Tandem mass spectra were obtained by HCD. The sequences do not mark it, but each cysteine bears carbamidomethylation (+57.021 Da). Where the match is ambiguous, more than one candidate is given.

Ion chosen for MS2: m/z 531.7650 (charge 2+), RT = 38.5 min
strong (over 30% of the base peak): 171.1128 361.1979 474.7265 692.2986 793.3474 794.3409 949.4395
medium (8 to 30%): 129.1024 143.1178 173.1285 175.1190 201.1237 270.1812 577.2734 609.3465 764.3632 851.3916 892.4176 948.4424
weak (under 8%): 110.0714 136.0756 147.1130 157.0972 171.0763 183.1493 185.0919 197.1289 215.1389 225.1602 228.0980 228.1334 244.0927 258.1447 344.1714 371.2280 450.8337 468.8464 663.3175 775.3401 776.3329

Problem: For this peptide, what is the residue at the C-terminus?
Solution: The residue is arginine (R).

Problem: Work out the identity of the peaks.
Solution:
y(6)	793.3474
y(2)	361.1979
y(8)	949.4395
y(5)	692.2986
b(2)	171.1128
y(4)	577.2734
y(7)	892.4176
y(1)	175.1190
int. GV-CO	129.1024
int. VT	201.1237
int. VT-CO	173.1285
b(3)	270.1812
a(2)	143.1178
int. GV	157.0972
int. GVT	258.1447
y(6)-H2O	775.3401
y(2)-NH3	344.1714
b(4)	371.2280

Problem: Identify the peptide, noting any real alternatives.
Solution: {"LGVTDTDWR": "99%"}